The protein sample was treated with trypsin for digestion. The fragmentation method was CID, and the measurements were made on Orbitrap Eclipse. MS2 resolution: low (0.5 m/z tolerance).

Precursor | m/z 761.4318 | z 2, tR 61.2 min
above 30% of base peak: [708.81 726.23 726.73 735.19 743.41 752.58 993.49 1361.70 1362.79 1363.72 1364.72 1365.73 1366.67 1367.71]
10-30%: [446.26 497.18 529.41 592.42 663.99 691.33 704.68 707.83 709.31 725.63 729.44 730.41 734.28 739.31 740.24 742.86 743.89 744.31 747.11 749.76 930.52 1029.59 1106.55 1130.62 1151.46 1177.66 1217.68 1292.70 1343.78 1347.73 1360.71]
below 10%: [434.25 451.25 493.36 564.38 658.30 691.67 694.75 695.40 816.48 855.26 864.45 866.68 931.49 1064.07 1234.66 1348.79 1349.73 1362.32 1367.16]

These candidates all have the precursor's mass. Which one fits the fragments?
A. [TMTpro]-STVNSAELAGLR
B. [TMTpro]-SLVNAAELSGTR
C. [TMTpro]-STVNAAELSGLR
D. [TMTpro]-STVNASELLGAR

A - [TMTpro]-STVNSAELAGLR. Compare the matched b and y ions: 15 for A, 2 for B, 9 for C and 12 for D.

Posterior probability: 99%
Assignments: 529.41 y5; 658.30 y6; 729.44 y7; 816.48 y8; 930.52 y9; 1029.59 y10; 1130.62 y11; 493.36 b2; 592.42 b3; 864.45 b6; 993.49 b7; 1106.55 b8; 1177.66 b9; 1234.66 b10; 1347.73 b11; 1217.68 b10-NH3; 564.38 a3; 752.58 p-H2O(2+); 931.49 y9 M+1; 1348.79 b11 M+1